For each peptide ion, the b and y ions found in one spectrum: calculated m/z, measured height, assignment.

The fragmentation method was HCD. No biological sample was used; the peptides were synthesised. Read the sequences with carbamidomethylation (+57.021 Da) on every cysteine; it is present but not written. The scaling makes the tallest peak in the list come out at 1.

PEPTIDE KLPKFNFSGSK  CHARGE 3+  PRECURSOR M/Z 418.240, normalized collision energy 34
147.113:0.16 [y1];
234.145:0.14 [y2];
242.186:0.06 [b2];
291.166:0.20 [y3];
339.239:0.04 [b3];
378.198:0.41 [y4];
457.740:0.27 [y8²⁺];
506.267:0.61 [y9²⁺];
525.267:0.29 [y5];
562.809:0.06 [y10²⁺];
639.310:0.31 [y6];
786.378:1.00 [y7];
914.473:0.39 [y8];
1011.526:0.06 [y9]

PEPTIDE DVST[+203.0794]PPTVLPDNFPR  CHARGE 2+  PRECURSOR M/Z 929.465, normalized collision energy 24
215.103:0.04 [b2];
302.135:0.01 [b3];
533.283:0.02 [y4];
626.838:1.00 [y11²⁺];
745.363:0.13 [y6];
778.901:0.03 [y12²⁺];
858.447:0.09 [y7];
957.515:0.02 [y8];
1155.616:0.05 [y10];
1252.668:0.17 [y11]

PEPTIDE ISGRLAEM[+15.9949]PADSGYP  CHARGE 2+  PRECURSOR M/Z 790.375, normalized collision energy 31
116.071:1.00 [y1];
279.134:0.22 [y2];
414.246:0.07 [b4];
437.726:0.18 [b8²⁺];
521.771:0.17 [b10²⁺];
579.285:0.20 [b11²⁺];
598.367:0.14 [b6];
622.801:0.13 [b12²⁺];
651.311:0.19 [b13²⁺];
706.304:0.09 [y7];
727.410:0.33 [b7];
874.445:0.96 [b8];
1042.535:0.14 [b10];
1157.562:0.23 [b11];
1244.594:0.06 [b12];
1301.615:0.58 [b13];
1464.679:0.44 [b14]

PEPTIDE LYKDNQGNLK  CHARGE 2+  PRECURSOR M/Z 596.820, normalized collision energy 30
147.113:0.20 [y1];
260.197:0.10 [y2];
277.155:0.19 [b2];
431.261:0.16 [y4];
458.746:0.42 [y8²⁺];
540.278:0.80 [y9²⁺];
559.320:0.31 [y5];
916.485:1.00 [y8];
933.442:0.10 [b8];
1079.548:0.23 [y9]

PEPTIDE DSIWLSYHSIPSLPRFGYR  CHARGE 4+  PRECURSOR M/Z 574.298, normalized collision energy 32
175.119:0.10 [y1];
203.066:0.21 [b2];
316.150:0.06 [b3];
338.182:0.06 [y2];
477.261:0.33 [y12³⁺];
498.275:0.03 [y8²⁺];
502.230:0.09 [b4];
531.616:0.16 [y13³⁺];
546.801:0.73 [y9²⁺];
560.627:0.55 [y14³⁺];
598.321:0.69 [y15³⁺];
603.343:0.16 [y10²⁺];
646.859:0.97 [y11²⁺];
660.348:1.00 [y16³⁺];
698.042:0.10 [y17³⁺];
698.373:0.24 [y5];
715.389:0.58 [y12²⁺];
796.920:0.24 [y13²⁺];
840.436:0.68 [y14²⁺];
896.978:0.14 [y15²⁺]

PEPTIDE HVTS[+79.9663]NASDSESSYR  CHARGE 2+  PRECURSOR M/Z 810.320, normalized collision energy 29
175.119:0.09 [y1];
237.135:1.00 [b2];
338.182:0.13 [y2];
512.246:0.09 [y4];
690.261:0.10 [b6];
728.321:0.22 [y6];
843.348:0.08 [y7];
892.320:0.08 [b8];
930.380:0.20 [y8];
1001.417:0.12 [y9];
1115.460:0.11 [y10];
1282.458:0.07 [y11];
1383.506:0.30 [y12]

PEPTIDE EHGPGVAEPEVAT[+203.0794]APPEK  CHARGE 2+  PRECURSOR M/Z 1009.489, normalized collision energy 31
147.113:0.01 [y1];
267.109:0.37 [b2];
324.130:0.18 [b3];
373.208:0.06 [y3];
470.261:1.00 [y4];
541.298:0.09 [y5];
577.273:0.23 [b6];
648.310:0.10 [b7];
777.353:0.23 [b8];
1102.516:0.04 [b11];
1173.553:0.05 [b12];
1241.626:0.07 [y10]

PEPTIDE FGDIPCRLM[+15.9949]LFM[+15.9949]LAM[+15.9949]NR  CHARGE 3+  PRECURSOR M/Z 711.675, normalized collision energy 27
175.119:0.04 [y1];
205.097:0.06 [b2];
289.162:0.01 [y2];
320.124:0.68 [b3];
423.700:0.01 [b7²⁺];
433.208:0.06 [b4];
436.197:0.02 [y3];
457.715:0.01 [y7²⁺];
507.234:0.05 [y4];
553.760:0.02 [b9²⁺];
610.302:0.03 [b10²⁺];
620.318:0.07 [y5];
757.354:0.02 [b12²⁺];
767.354:0.05 [y6];
802.382:0.04 [y12²⁺];
850.909:1.00 [y13²⁺];
907.451:0.07 [y14²⁺];
914.422:0.04 [y7];
959.477:0.01 [b8];
964.964:0.05 [y15²⁺];
993.475:0.08 [y16²⁺];
1027.506:0.02 [y8];
1219.596:0.01 [b10]

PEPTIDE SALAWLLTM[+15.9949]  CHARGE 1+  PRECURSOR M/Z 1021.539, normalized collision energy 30
166.053:0.33 [y1];
267.101:0.84 [y2];
272.160:0.55 [b3];
343.198:1.00 [b4];
380.185:0.34 [y3];
493.269:0.22 [y4];
529.277:0.92 [b5];
642.361:0.99 [b6];
755.445:0.31 [b7]

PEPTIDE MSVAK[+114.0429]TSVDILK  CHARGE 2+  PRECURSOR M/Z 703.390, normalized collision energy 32
147.113:0.32 [y1];
219.080:0.31 [b2];
260.197:0.29 [y2];
318.148:0.22 [b3];
373.281:0.11 [y3];
389.185:0.08 [b4];
488.308:0.17 [y4];
509.301:0.09 [y8²⁺];
544.819:0.31 [y9²⁺];
587.376:0.06 [y5];
594.353:0.15 [y10²⁺];
631.323:0.12 [b5];
674.408:0.31 [y6];
775.456:1.00 [y7];
1017.594:0.57 [y8];
1088.631:0.79 [y9];
1146.582:0.10 [b10];
1187.699:0.10 [y10];
1274.731:0.13 [y11]

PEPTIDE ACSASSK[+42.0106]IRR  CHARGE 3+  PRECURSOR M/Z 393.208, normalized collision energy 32
175.119:0.11 [y1];
232.075:0.07 [b2];
307.708:0.01 [y4²⁺];
319.107:0.01 [b3];
351.224:0.05 [y5²⁺];
394.741:0.18 [y6²⁺];
430.259:0.24 [y7²⁺];
473.775:1.00 [y8²⁺];
553.790:0.21 [y9²⁺];
788.474:0.02 [y6]

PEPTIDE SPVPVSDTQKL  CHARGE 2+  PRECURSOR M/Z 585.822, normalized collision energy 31
132.102:0.01 [y1];
185.092:0.38 [b2];
260.197:0.06 [y2];
284.160:0.23 [b3];
381.213:0.02 [b4];
388.255:0.02 [y3];
444.245:0.21 [y8²⁺];
489.303:0.04 [y4];
493.779:0.02 [y9²⁺];
604.330:0.02 [y5];
691.362:0.14 [y6];
790.430:0.07 [y7];
887.483:1.00 [y8];
911.447:0.02 [b9];
986.552:0.10 [y9]